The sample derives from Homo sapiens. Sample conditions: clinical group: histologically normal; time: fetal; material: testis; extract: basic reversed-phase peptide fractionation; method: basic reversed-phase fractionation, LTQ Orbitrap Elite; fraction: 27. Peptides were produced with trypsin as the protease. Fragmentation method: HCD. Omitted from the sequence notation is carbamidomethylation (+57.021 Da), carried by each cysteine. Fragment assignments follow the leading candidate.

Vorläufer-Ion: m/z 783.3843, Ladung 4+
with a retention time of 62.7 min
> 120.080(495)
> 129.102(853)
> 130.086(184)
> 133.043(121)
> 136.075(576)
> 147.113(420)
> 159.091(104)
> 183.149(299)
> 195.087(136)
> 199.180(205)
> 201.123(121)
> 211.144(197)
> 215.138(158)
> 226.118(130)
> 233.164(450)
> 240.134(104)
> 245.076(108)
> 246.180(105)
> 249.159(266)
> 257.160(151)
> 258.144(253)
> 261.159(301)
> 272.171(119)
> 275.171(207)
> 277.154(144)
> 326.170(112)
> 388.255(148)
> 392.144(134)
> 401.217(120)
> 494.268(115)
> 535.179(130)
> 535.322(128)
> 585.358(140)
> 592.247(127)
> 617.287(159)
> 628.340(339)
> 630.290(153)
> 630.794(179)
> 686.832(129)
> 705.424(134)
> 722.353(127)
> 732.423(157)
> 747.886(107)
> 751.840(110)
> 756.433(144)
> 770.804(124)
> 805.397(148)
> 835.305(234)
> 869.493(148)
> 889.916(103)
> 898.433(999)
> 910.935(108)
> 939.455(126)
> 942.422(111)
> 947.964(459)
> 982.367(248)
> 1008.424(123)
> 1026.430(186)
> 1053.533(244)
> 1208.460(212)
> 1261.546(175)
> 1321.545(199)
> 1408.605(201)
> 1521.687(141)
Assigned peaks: 147.113 y1; 275.171 y2; 388.255 y3; 535.322 y4; 705.424 y6; 747.886 y13²⁺; 805.397 y14²⁺; 898.433 y16²⁺; 947.964 y17²⁺; 261.159 b2; 1026.430 b9; 1521.687 b14; 129.102 y1-H2O; 130.086 y1-NH3; 257.160 y2-H2O; 258.144 y2-NH3; 889.916 y16-NH3²⁺; 939.455 y17-NH3²⁺; 401.217 b4-H2O; 617.287 b6-H2O; 1008.424 b9-H2O; 233.164 a2; 183.149 internal PL-CO; 211.144 internal PL; 245.076 internal ED; 326.170 internal DPL; 392.144 internal FED; 120.080 imm. F
Suggested sequence: LFSASEFEDPLVGEDTERANSMGLFLQK [90%]
Modifications: none
Molecular formula: C138H212N34O47S
Monoisotopic mass: 3129.4965 Da
Precursor error: +3.7 ppm
Residues the ladder does not order: L1-F2, S3-D9, P10-L11, G13-E14, T16-M22, G23-L24